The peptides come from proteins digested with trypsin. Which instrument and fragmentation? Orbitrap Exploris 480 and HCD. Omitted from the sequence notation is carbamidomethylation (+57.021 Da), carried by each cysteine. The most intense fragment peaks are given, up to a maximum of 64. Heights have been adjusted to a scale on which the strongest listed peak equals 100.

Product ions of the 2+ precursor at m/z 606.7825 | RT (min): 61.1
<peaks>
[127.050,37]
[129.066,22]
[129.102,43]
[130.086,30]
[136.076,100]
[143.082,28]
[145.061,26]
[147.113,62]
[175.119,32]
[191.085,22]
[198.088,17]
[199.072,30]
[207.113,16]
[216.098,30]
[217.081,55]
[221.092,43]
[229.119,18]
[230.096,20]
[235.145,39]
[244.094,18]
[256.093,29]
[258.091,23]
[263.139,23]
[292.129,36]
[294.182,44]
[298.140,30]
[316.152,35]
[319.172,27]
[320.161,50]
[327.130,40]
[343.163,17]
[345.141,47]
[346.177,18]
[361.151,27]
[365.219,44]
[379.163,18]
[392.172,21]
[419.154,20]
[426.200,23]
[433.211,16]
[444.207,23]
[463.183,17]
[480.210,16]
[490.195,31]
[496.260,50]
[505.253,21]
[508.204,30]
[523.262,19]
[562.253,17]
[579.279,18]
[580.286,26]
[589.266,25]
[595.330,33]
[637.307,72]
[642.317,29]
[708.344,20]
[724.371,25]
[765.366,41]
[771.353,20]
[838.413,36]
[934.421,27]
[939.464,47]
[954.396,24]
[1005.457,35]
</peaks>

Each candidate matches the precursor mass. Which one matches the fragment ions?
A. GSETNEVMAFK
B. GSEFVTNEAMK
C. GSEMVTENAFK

Choice A (GSETNEVMAFK). Count of matched b and y ions: 9 for A, 3 for B and 5 for C.

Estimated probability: 0.99
Ion assignments: {"b2-H2O": 127.050, "y1-H2O": 129.102, "y1-NH3": 130.086, "b2": 145.061, "y1": 147.113, "b3-H2O": 256.093, "y2": 294.182, "int. ETN-H2O": 327.130, "int. NEV": 343.163, "int. ETN": 345.141, "y3": 365.219, "int. TNEV": 444.207, "y4": 496.260, "y5": 595.330, "y6": 724.371, "y7": 838.413, "y8": 939.464}